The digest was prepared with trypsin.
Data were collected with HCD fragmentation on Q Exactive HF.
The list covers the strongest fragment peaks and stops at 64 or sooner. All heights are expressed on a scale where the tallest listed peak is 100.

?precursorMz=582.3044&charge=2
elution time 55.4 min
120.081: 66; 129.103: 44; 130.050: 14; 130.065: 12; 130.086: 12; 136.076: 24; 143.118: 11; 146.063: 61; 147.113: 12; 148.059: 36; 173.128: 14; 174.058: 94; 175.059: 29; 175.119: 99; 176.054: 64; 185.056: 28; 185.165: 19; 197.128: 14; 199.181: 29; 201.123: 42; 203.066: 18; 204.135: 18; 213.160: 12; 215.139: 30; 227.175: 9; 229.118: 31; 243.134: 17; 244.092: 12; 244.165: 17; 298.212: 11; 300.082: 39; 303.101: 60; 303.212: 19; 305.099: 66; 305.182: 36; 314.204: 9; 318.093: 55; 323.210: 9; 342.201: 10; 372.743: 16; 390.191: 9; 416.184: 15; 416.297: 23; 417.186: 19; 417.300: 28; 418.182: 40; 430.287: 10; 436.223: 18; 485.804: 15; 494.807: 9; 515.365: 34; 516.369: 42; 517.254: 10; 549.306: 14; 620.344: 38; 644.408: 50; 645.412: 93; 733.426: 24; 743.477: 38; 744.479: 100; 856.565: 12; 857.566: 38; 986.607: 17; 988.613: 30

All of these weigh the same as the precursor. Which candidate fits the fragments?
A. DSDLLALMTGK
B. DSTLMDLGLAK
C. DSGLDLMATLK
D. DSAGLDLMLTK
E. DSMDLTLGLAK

A, peptide DSDLLALMTGK. Matched b and y fragment ions: 9 for A, 2 for B, 2 for C, 2 for D and 2 for E.

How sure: almost certain
Explained peaks: 129.103 (y1-H2O) | 130.086 (y1-NH3) | 147.113 (y1) | 185.056 (b2-H2O) | 203.066 (b2) | 204.135 (y2) | 300.082 (b3-H2O) | 305.182 (y3) | 318.093 (b3) | 436.223 (y4) | 549.306 (y5) | 620.344 (y6) | 733.426 (y7)